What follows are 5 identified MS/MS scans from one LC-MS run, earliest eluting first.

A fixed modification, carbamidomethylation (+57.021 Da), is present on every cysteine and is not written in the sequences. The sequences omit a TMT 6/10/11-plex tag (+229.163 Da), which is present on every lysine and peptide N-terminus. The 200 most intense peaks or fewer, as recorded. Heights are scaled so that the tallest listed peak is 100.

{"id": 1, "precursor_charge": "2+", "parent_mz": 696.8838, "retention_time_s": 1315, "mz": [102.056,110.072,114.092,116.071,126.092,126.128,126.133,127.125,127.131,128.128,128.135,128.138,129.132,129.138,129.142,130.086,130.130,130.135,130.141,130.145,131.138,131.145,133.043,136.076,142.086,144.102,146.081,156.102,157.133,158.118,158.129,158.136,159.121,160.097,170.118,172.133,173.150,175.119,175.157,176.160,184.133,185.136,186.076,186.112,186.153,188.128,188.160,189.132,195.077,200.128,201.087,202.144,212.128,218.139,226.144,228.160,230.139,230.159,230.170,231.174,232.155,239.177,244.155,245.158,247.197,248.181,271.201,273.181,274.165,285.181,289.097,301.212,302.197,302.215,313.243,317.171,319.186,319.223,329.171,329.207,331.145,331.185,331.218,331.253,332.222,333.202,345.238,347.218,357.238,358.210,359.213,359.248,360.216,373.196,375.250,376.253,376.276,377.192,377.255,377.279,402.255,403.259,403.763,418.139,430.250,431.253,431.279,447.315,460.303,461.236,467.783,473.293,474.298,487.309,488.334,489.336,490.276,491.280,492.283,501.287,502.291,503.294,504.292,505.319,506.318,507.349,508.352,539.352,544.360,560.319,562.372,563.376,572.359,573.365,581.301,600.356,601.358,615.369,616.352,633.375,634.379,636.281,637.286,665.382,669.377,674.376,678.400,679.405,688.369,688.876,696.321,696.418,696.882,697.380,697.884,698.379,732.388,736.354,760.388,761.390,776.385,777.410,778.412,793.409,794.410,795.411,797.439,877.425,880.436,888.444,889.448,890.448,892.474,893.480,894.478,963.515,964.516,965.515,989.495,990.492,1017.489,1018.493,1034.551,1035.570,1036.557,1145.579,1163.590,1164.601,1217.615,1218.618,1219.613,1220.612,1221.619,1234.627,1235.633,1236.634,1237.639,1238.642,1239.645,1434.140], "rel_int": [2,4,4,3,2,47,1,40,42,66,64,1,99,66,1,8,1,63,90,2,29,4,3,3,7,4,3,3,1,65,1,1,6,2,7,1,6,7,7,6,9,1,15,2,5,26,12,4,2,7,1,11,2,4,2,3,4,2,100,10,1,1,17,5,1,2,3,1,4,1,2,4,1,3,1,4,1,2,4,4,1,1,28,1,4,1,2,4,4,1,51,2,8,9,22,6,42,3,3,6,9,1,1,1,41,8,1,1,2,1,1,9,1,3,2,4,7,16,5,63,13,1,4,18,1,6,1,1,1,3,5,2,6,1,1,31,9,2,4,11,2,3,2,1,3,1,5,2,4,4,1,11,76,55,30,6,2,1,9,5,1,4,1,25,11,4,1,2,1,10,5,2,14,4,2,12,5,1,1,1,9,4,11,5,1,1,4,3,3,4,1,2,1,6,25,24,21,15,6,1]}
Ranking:
1. EAAVCQEK 0.99
Protein match: Cation-independent mannose-6-phosphate receptor (Igf2r, Q07113)
Fragment matches: 376.276 (y1 +K) | 505.319 (y2 +E) | 633.375 (y3 +Q) | 793.409 (y4 +C) | 892.474 (y5 +V) | 963.515 (y6 +A) | 1034.551 (y7 +A) | 359.213 (b1 +E) | 430.250 (b2 +A) | 501.287 (b3 +A) | 600.356 (b4 +V) | 760.388 (b5 +C) | 888.444 (b6 +Q) | 1017.489 (b7 +E) | 359.248 (y1-NH3) | 487.309 (y2-H2O) | 615.369 (y3-H2O) | 616.352 (y3-NH3) | 776.385 (y4-NH3) | 331.218 (a1) | 402.255 (a2) | 473.293 (a3) | 572.359 (a4) | 732.388 (a5) | 989.495 (a7) | 688.369 (prec-NH3^2+) | 696.882 (prec^2+) | 289.097 (CQ internal) | 331.145 (AVC internal) | 418.139 (CQE internal) | 102.056 (E immonium) | 133.043 (C(cam) immonium) | 230.170 (whole tag) | 126.128 (reporter) | 126.133 (reporter) | 127.125 (reporter) | 127.131 (reporter) | 128.128 (reporter) | 128.135 (reporter) | 128.138 (reporter) | 129.132 (reporter) | 129.138 (reporter) | 129.142 (reporter) | 130.130 (reporter) | 130.135 (reporter) | 130.141 (reporter) | 130.145 (reporter) | 131.138 (reporter) | 131.145 (reporter) | 231.174 (whole tag isotope) | 332.222 (a1 isotope) | 360.216 (b1 isotope) | 377.279 (y1 isotope) | 403.259 (a2 isotope) | 431.253 (b2 isotope) | 474.298 (a3 isotope) | 502.291 (b3 isotope) | 503.294 (b3 2nd isotope) | 506.318 (y2 isotope) | 573.365 (a4 isotope) | 601.358 (b4 isotope) | 634.379 (y3 isotope) | 688.876 (prec-NH3^2+ isotope) | 697.380 (prec^2+ isotope) | 697.884 (prec^2+ 2nd isotope) | 761.390 (b5 isotope) | 794.410 (y4 isotope) | 795.411 (y4 2nd isotope) | 889.448 (b6 isotope) | 890.448 (b6 2nd isotope) | 893.480 (y5 isotope) | 894.478 (y5 2nd isotope) | 964.516 (y6 isotope) | 965.515 (y6 2nd isotope) | 990.492 (a7 isotope) | 1018.493 (b7 isotope)

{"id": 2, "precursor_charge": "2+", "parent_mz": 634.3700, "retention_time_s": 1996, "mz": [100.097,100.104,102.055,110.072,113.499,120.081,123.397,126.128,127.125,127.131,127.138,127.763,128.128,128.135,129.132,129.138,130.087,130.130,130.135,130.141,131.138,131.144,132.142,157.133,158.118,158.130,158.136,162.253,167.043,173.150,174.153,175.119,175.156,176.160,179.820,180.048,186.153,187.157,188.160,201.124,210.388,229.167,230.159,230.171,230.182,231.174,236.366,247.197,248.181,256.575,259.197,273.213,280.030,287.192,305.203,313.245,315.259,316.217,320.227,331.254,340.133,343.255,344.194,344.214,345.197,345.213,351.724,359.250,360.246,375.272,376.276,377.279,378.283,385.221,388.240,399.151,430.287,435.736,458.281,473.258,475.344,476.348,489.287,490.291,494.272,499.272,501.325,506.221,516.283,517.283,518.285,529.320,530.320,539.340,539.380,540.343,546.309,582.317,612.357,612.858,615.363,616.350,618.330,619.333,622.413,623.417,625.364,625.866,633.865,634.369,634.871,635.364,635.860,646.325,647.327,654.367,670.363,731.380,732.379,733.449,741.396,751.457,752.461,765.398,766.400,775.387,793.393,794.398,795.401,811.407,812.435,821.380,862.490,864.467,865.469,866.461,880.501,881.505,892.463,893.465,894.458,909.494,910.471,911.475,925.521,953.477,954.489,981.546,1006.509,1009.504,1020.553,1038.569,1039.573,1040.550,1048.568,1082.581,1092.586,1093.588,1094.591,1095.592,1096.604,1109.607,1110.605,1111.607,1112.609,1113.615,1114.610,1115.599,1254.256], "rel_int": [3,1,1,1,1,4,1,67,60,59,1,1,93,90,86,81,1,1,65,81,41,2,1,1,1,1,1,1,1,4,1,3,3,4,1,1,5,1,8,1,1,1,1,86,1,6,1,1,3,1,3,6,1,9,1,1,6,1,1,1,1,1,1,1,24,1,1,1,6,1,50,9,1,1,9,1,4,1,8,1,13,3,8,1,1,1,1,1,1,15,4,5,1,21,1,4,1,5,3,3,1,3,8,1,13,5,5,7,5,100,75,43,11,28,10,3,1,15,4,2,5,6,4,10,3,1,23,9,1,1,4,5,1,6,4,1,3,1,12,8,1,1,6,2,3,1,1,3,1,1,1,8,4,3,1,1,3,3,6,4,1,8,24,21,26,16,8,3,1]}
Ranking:
1. GTEEFVK 0.99
Protein match: Sodium channel regulatory subunit beta-1 (Scn1b, P97952)
Fragment matches: 376.276 (y1 +K) | 475.344 (y2 +V) | 622.413 (y3 +F) | 751.457 (y4 +E) | 880.501 (y5 +E) | 981.546 (y6 +T) | 287.192 (b1 +G) | 388.240 (b2 +T) | 517.283 (b3 +E) | 646.325 (b4 +E) | 793.393 (b5 +F) | 892.463 (b6 +V) | 359.250 (y1-NH3) | 733.449 (y4-H2O) | 862.490 (y5-H2O) | 499.272 (b3-H2O) | 775.387 (b5-H2O) | 259.197 (a1) | 360.246 (a2) | 489.287 (a3) | 618.330 (a4) | 765.398 (a5) | 864.467 (a6) | 625.364 (prec-H2O^2+) | 634.369 (prec^2+) | 102.055 (E immonium) | 120.081 (F immonium) | 230.171 (whole tag) | 126.128 (reporter) | 127.125 (reporter) | 127.131 (reporter) | 127.138 (reporter) | 128.128 (reporter) | 128.135 (reporter) | 129.132 (reporter) | 129.138 (reporter) | 130.130 (reporter) | 130.135 (reporter) | 130.141 (reporter) | 131.138 (reporter) | 131.144 (reporter) | 132.142 (reporter isotope) | 231.174 (whole tag isotope) | 377.279 (y1 isotope) | 378.283 (y1 2nd isotope) | 476.348 (y2 isotope) | 490.291 (a3 isotope) | 518.285 (b3 isotope) | 619.333 (a4 isotope) | 623.417 (y3 isotope) | 625.866 (prec-H2O^2+ isotope) | 634.871 (prec^2+ isotope) | 647.327 (b4 isotope) | 752.461 (y4 isotope) | 766.400 (a5 isotope) | 794.398 (b5 isotope) | 795.401 (b5 2nd isotope) | 865.469 (a6 isotope) | 881.505 (y5 isotope) | 893.465 (b6 isotope)
Further peaks fit a co-eluting peptide: DIASDYK/2 at m/z 635.36, with 458.281 (b2) | 529.320 (b3) | 539.340 (y2) | 616.350 (b4) | 654.367 (y3) | 731.380 (b5) | 741.396 (y4) | 812.435 (y5) | 925.521 (y6)

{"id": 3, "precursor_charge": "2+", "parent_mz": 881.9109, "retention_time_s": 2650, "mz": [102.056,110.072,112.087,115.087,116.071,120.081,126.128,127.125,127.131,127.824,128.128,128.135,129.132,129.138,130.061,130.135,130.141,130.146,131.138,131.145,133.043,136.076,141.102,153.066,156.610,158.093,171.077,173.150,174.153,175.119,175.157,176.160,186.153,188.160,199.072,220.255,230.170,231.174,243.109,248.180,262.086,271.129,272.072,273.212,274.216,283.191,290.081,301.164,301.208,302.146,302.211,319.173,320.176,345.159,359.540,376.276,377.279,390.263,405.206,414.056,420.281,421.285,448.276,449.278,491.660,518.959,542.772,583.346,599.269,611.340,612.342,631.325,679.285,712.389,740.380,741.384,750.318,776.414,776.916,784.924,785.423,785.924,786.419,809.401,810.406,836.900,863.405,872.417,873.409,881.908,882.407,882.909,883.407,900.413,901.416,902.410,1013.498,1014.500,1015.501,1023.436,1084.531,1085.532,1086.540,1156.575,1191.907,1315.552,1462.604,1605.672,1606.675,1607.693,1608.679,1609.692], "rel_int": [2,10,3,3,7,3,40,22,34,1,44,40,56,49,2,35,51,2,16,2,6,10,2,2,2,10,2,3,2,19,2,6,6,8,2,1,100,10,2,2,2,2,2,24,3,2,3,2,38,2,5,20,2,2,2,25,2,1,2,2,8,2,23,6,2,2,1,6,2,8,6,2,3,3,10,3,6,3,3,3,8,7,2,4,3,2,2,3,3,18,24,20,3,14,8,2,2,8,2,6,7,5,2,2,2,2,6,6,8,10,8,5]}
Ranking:
1. AFYECLAACEGSR 0.99
Protein match: Cartilage-associated protein (Crtap, Q9CYD3)
Fragment matches: 175.119 (y1 +R) | 319.173 (y3 +GS) | 679.285 (y6 +ACE) | 750.318 (y7 +A) | 863.405 (y8 +L) | 1023.436 (y9 +C) | 1315.552 (y11 +YE) | 1462.604 (y12 +F) | 301.208 (b1 +A) | 448.276 (b2 +F) | 611.340 (b3 +Y) | 740.380 (b4 +E) | 900.413 (b5 +C) | 1013.498 (b6 +L) | 1084.531 (b7 +A) | 158.093 (y1-NH3) | 301.164 (y3-H2O) | 302.146 (y3-NH3) | 273.212 (a1) | 420.281 (a2) | 583.346 (a3) | 712.389 (a4) | 872.417 (a5) | 881.908 (prec^2+) | 262.086 (EC-CO internal) | 272.072 (EC-H2O internal) | 290.081 (EC internal) | 345.159 (CLA internal) | 102.056 (E immonium) | 112.087 (R-NH3 immonium) | 120.081 (F immonium) | 133.043 (C(cam) immonium) | 136.076 (Y immonium) | 230.170 (whole tag) | 126.128 (reporter) | 127.125 (reporter) | 127.131 (reporter) | 128.128 (reporter) | 128.135 (reporter) | 129.132 (reporter) | 129.138 (reporter) | 130.135 (reporter) | 130.141 (reporter) | 130.146 (reporter) | 131.138 (reporter) | 131.145 (reporter) | 231.174 (whole tag isotope) | 274.216 (a1 isotope) | 302.211 (b1 isotope) | 320.176 (y3 isotope) | 421.285 (a2 isotope) | 449.278 (b2 isotope) | 612.342 (b3 isotope) | 741.384 (b4 isotope) | 882.407 (prec^2+ isotope) | 882.909 (prec^2+ 2nd isotope) | 883.407 (prec^2+ 3rd isotope) | 901.416 (b5 isotope) | 1085.532 (b7 isotope) | 1086.540 (b7 2nd isotope)

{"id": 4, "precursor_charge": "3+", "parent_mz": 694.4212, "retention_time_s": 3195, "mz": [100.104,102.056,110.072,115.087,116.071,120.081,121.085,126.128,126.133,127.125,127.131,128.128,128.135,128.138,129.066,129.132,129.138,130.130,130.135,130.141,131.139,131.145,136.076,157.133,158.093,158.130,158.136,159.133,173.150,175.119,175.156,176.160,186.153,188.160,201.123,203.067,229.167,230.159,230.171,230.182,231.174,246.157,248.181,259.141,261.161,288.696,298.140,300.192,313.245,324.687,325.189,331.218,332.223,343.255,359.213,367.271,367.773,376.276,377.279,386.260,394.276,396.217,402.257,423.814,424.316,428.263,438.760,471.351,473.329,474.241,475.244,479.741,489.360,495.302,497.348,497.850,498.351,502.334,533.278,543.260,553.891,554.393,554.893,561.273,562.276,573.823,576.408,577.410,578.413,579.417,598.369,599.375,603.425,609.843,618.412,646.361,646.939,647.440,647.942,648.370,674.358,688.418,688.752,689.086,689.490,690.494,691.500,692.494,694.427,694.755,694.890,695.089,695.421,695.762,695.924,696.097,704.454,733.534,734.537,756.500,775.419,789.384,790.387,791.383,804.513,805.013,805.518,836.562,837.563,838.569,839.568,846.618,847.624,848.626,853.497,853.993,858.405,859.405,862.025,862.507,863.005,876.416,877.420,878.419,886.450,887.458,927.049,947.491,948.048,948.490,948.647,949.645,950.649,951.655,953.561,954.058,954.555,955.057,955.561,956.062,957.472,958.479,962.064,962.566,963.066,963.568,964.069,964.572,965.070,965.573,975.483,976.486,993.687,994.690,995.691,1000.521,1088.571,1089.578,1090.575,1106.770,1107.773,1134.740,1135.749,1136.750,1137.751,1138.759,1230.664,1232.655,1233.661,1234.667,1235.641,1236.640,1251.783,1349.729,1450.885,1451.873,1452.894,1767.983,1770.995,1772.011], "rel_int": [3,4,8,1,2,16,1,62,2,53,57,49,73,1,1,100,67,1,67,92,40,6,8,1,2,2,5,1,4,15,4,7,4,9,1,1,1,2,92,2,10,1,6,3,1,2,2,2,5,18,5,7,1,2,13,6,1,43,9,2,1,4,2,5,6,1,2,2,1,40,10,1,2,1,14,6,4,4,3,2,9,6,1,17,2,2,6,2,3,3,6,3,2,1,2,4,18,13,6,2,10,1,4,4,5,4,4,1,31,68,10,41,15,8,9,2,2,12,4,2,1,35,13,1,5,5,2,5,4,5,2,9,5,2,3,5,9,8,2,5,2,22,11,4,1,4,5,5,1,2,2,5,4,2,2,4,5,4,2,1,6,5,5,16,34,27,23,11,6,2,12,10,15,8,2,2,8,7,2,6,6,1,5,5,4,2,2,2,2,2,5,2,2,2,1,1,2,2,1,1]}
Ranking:
1. EDSLDSVLFLKK 0.99
Fragment matches: 376.276 (y1 +K) | 733.534 (y2 +K) | 367.271 (y2^2+) | 846.618 (y3 +L) | 423.814 (y3^2+) | 993.687 (y4 +F) | 497.348 (y4^2+) | 1106.770 (y5 +L) | 553.891 (y5^2+) | 603.425 (y6^2+ +V) | 646.939 (y7^2+ +S) | 704.454 (y8^2+ +D) | 804.513 (y10^2+ +SL) | 862.025 (y11^2+ +D) | 359.213 (b1 +E) | 474.241 (b2 +D) | 561.273 (b3 +S) | 674.358 (b4 +L) | 789.384 (b5 +D) | 876.416 (b6 +S) | 975.483 (b7 +V) | 1088.571 (b8 +L) | 1235.641 (b9 +F) | 853.497 (b11^2+ +LK) | 543.260 (b3-H2O) | 858.405 (b6-H2O) | 957.472 (b7-H2O) | 331.218 (a1) | 533.278 (a3) | 646.361 (a4) | 947.491 (a7) | 688.418 (prec-H2O^3+) | 688.752 (prec-NH3^3+) | 201.123 (SL internal) | 203.067 (DS internal) | 261.161 (LF internal) | 300.192 (SVL internal) | 471.351 (LK internal) | 102.056 (E immonium) | 120.081 (F immonium) | 230.171 (whole tag) | 126.128 (reporter) | 126.133 (reporter) | 127.125 (reporter) | 127.131 (reporter) | 128.128 (reporter) | 128.135 (reporter) | 128.138 (reporter) | 129.132 (reporter) | 129.138 (reporter) | 130.130 (reporter) | 130.135 (reporter) | 130.141 (reporter) | 131.139 (reporter) | 131.145 (reporter) | 121.085 (F immonium isotope) | 231.174 (whole tag isotope) | 332.223 (a1 isotope) | 367.773 (y2^2+ isotope) | 377.279 (y1 isotope) | 475.244 (b2 isotope) | 497.850 (y4^2+ isotope) | 498.351 (y4^2+ 2nd isotope) | 554.393 (y5^2+ isotope) | 554.893 (y5^2+ 2nd isotope) | 562.276 (b3 isotope) | 647.440 (y7^2+ isotope) | 647.942 (y7^2+ 2nd isotope) | 689.086 (prec-NH3^3+ isotope) | 734.537 (y2 isotope) | 790.387 (b5 isotope) | 805.013 (y10^2+ isotope) | 805.518 (y10^2+ 2nd isotope) | 847.624 (y3 isotope) | 848.626 (y3 2nd isotope) | 853.993 (b11^2+ isotope) | 859.405 (b6-H2O isotope) | 877.420 (b6 isotope) | 878.419 (b6 2nd isotope) | 948.490 (a7 isotope) | 958.479 (b7-H2O isotope) | 976.486 (b7 isotope) | 994.690 (y4 isotope) | 995.691 (y4 2nd isotope) | 1089.578 (b8 isotope) | 1090.575 (b8 2nd isotope) | 1107.773 (y5 isotope) | 1236.640 (b9 isotope)

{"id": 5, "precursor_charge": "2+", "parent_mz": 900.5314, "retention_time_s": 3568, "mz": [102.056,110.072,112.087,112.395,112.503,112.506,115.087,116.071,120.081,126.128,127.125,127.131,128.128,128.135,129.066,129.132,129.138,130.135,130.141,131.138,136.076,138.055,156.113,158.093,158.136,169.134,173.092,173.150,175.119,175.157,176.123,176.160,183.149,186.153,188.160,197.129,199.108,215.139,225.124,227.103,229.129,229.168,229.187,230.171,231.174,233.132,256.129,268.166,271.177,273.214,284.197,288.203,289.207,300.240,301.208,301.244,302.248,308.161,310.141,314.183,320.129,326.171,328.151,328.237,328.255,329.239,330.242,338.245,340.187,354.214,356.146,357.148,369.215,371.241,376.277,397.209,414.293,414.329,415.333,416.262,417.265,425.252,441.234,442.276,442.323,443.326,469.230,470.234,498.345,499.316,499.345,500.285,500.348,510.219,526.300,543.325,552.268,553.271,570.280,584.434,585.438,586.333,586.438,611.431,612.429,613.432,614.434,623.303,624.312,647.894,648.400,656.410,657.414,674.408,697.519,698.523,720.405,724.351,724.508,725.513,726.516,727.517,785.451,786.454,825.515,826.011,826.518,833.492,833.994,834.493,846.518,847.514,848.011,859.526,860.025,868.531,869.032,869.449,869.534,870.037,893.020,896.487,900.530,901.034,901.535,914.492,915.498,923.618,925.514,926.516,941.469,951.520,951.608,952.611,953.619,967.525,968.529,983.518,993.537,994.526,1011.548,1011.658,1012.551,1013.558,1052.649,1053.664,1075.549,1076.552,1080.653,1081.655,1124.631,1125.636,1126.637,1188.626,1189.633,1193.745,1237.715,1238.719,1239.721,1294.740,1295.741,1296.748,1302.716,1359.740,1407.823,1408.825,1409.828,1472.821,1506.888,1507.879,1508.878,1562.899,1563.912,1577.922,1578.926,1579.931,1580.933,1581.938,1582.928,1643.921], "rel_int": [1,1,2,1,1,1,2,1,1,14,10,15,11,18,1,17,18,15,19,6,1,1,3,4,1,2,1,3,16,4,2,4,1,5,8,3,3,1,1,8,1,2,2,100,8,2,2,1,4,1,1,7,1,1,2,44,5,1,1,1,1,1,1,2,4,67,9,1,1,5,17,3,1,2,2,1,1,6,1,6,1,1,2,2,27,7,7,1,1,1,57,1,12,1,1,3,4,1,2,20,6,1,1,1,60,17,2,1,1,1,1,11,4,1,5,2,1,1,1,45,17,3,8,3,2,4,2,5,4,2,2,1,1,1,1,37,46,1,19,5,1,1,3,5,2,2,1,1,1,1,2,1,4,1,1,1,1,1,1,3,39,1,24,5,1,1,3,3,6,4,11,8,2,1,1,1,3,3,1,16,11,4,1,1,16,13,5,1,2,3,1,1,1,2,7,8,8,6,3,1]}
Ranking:
1. VLGLLPEEITAM(ox)LR 0.99
Protein match: Myosin-14 (Myh14, Q6URW6)
Fragment matches: 175.119 (y1 +R) | 288.203 (y2 +L) | 720.405 (y6) | 1075.549 (y9 +PEE) | 1188.626 (y10 +L) | 329.239 (b1 +V) | 442.323 (b2 +L) | 499.345 (b3 +G) | 612.429 (b4 +L) | 725.513 (b5 +L) | 951.608 (b7 +PE) | 1080.653 (b8 +E) | 1193.745 (b9 +I) | 158.093 (y1-NH3) | 271.177 (y2-NH3) | 371.241 (y3-CH4SO) | 442.276 (y4-CH4SO) | 543.325 (y5-CH4SO) | 656.410 (y6-CH4SO) | 785.451 (y7-CH4SO) | 914.492 (y8-CH4SO) | 1011.548 (y9-CH4SO) | 1124.631 (y10-CH4SO) | 1237.715 (y11-CH4SO) | 1294.740 (y12-CH4SO) | 1407.823 (y13-CH4SO) | 301.244 (a1) | 414.329 (a2) | 584.434 (a4) | 697.519 (a5) | 923.618 (a7) | 868.531 (prec-CH4SO^2+) | 900.530 (prec^2+) | 173.092 (TA internal) | 197.129 (IT-H2O internal) | 199.108 (PE-CO internal) | 215.139 (IT internal) | 227.103 (PE internal) | 284.197 (LGL internal) | 320.129 (TAM(ox) internal) | 340.187 (LPE internal) | 356.146 (PEE internal) | 469.230 (LPEE internal) | 570.280 (PEEIT internal) | 102.056 (E immonium) | 112.087 (R-NH3 immonium) | 230.171 (whole tag) | 126.128 (reporter) | 127.125 (reporter) | 127.131 (reporter) | 128.128 (reporter) | 128.135 (reporter) | 129.132 (reporter) | 129.138 (reporter) | 130.135 (reporter) | 130.141 (reporter) | 131.138 (reporter) | 176.123 (y1 isotope) | 231.174 (whole tag isotope) | 289.207 (y2 isotope) | 302.248 (a1 isotope) | 330.242 (b1 isotope) | 357.148 (PEE internal isotope) | 415.333 (a2 isotope) | 443.326 (b2 isotope) | 470.234 (LPEE internal isotope) | 500.348 (b3 isotope) | 585.438 (a4 isotope) | 586.438 (a4 2nd isotope) | 613.432 (b4 isotope) | 614.434 (b4 2nd isotope) | 657.414 (y6-CH4SO isotope) | 698.523 (a5 isotope) | 726.516 (b5 isotope) | 727.517 (b5 2nd isotope) | 786.454 (y7-CH4SO isotope) | 869.032 (prec-CH4SO^2+ isotope) | 869.534 (prec-CH4SO^2+ 2nd isotope) | 870.037 (prec-CH4SO^2+ 3rd isotope) | 901.034 (prec^2+ isotope) | 901.535 (prec^2+ 2nd isotope) | 915.498 (y8-CH4SO isotope) | 952.611 (b7 isotope) | 953.619 (b7 2nd isotope) | 1012.551 (y9-CH4SO isotope) | 1013.558 (y9-CH4SO 2nd isotope) | 1076.552 (y9 isotope) | 1081.655 (b8 isotope) | 1125.636 (y10-CH4SO isotope) | 1126.637 (y10-CH4SO 2nd isotope) | 1189.633 (y10 isotope) | 1238.719 (y11-CH4SO isotope) | 1239.721 (y11-CH4SO 2nd isotope) | 1295.741 (y12-CH4SO isotope) | 1296.748 (y12-CH4SO 2nd isotope) | 1408.825 (y13-CH4SO isotope) | 1409.828 (y13-CH4SO 2nd isotope)

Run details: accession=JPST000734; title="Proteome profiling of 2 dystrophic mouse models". Biological source: Mus musculus. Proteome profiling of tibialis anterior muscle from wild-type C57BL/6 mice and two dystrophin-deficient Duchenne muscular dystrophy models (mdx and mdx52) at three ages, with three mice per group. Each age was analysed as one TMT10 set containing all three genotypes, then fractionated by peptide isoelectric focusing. Recorded for this sample: strain: C57BL/6 background; material: tibialis anterior muscle; health: mixed: healthy and Duchenne muscular dystrophy models; multiplexed genotypes: wild type, mdx, mdx52 (3 mice each); fraction: IEF fraction 49. The peptides result from digestion with trypsin. Which instrument and fragmentation? Q Exactive and HCD.